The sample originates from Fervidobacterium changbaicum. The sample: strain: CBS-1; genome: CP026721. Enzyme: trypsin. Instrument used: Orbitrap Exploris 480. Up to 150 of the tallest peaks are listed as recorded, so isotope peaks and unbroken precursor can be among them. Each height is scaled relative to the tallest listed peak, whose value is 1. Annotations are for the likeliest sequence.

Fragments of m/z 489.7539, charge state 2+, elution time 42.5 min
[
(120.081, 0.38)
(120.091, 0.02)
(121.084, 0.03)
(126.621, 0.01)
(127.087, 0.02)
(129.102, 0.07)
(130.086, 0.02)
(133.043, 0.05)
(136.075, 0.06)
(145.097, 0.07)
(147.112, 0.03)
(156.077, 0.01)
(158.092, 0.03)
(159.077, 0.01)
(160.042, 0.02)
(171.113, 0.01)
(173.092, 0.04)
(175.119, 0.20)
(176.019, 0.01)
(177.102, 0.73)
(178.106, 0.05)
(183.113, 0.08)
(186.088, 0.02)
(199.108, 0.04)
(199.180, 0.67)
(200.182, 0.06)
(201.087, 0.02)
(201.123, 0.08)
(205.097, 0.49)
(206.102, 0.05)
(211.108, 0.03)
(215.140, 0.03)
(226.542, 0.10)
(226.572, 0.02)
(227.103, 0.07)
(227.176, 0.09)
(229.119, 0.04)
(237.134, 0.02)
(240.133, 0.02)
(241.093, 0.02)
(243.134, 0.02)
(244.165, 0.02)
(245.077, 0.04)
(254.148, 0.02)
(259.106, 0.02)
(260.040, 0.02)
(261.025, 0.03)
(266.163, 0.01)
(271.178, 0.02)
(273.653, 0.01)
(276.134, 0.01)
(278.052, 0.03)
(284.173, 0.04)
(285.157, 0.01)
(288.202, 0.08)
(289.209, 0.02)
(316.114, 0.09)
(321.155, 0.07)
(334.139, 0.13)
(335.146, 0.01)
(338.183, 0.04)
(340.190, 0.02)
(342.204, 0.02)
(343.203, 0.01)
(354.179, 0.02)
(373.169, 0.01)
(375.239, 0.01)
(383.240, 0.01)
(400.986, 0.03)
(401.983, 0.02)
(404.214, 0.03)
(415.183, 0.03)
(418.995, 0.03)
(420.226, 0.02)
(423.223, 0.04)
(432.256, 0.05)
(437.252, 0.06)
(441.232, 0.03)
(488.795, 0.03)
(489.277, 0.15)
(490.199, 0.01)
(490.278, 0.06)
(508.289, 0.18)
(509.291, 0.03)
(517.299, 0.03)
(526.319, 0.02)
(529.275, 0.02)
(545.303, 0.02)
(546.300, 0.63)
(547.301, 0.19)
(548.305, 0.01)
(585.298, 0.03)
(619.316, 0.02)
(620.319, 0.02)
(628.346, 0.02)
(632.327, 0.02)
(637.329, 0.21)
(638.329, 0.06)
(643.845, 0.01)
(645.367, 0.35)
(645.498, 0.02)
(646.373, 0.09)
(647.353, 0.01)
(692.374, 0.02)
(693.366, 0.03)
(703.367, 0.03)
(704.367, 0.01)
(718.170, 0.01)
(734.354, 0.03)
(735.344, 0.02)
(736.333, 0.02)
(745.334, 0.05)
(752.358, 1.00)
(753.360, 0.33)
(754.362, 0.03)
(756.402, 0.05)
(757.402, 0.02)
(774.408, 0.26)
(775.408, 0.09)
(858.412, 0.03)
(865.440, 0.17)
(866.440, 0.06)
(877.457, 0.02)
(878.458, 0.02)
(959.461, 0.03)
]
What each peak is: {"175.12": "y1", "288.20": "y2", "375.24": "y3", "432.26": "y4", "546.30": "y6", "273.65": "y6^2", "645.37": "y7", "774.41": "y8", "205.10": "b2", "334.14": "b3", "158.09": "y1-17", "271.18": "y2-17", "529.28": "y6-17", "628.35": "y7-17", "756.40": "y8-18", "177.10": "a2", "183.11": "SI-18 internal", "201.12": "SI internal", "211.11": "EV-18 internal", "229.12": "EV internal", "259.11": "GGGS internal", "120.08": "imm F", "121.08": "imm F+i", "178.11": "a2+i", "206.10": "b2+i", "335.15": "b3+i", "547.30": "y6+i", "548.31": "y6+2i", "646.37": "y7+i", "757.40": "y8-18+i", "775.41": "y8+i"}
Shortlist: {"GFEVGGGSIR": "99%"}
Mods: none; Monoisotopic mass: 977.4930 Da; Error: +0.2 ppm; Intensity explained: 44%; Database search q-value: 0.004; Species: Fervidobacterium changbaicum; Measured neutral mass: 977.493 Da; Order not shown by the fragments: G1-F2